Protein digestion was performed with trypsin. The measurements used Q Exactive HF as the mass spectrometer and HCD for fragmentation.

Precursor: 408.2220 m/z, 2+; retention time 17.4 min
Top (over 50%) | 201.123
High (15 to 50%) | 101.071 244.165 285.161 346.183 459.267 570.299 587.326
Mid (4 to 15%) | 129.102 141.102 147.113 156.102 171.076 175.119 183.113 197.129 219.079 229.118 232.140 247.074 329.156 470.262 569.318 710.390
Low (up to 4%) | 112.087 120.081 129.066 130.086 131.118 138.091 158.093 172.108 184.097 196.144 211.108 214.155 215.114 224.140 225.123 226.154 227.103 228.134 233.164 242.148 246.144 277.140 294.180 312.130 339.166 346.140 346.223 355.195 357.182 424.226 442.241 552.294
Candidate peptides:
1) DLQINGR [99%]
Modified residues: none | Formula: C33H58N12O12 | Calculated mass: 814.4297 Da | Share of listed intensity explained: 65% | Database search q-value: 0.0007 | Neutral mass: 814.429 Da
Annotated peaks: 101.071 -> immonium Q | 112.087 -> immonium R-17 | 158.093 -> y1-17 | 175.119 -> y1 | 201.123 -> a2 | 211.108 -> b2-18 | 214.155 -> internal LQ-28 | 215.114 -> y2-17 | 228.134 -> internal IN | 229.118 -> b2 | 232.140 -> y2 | 242.148 -> internal LQ | 329.156 -> y3-17 | 339.166 -> b3-18 | 346.183 -> y3 | 442.241 -> y4-17 | 459.267 -> y4 | 470.262 -> b4 | 570.299 -> y5-17 | 587.326 -> y5